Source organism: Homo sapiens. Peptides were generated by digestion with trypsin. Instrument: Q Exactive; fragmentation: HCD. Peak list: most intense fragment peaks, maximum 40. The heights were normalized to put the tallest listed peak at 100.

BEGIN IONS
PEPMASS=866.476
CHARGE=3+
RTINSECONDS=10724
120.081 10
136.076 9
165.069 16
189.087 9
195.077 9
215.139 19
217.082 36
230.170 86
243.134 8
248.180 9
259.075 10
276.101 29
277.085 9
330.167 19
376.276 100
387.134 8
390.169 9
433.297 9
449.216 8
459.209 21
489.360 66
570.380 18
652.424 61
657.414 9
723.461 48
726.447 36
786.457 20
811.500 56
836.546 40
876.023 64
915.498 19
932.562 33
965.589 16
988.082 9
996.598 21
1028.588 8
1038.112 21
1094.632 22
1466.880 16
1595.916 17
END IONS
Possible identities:
* TDLEM[Oxidation]QIEGLK[TMT6plex]EELAYLK[TMT6plex]: 99%
Modified residues: oxidation on M5, a TMT 6/10/11-plex tag on K11 and a TMT 6/10/11-plex tag on K18
Calculated monoisotopic mass: 2596.4076 Da
Matched intensity: 82%
Cleavages seen: 15 of 17
Observed mass: 2596.406 Da
Order not fixed by the main ion series: T1-D2, G9-L10
Marked peaks:
376.276  y1
230.170  tag ion
489.360  y2
876.023  y11 2+
652.424  y3
811.500  y10 2+
723.461  y4
836.546  y5
217.082  b2
726.447  y8 2+
932.562  y12 2+
276.101  internal M[Oxidation]Q
1094.632  y7
996.598  y13 2+
459.209  b4
330.167  b3
215.139  internal LE-CO
965.589  y6
259.075  internal EM[Oxidation]-H2O
657.414  internal EGLK[TMT6plex]
988.082  y13-NH3 2+
390.169  internal LEM[Oxidation]
136.076  Y immonium
189.087  a2
277.085  internal EM[Oxidation]
243.134  internal LE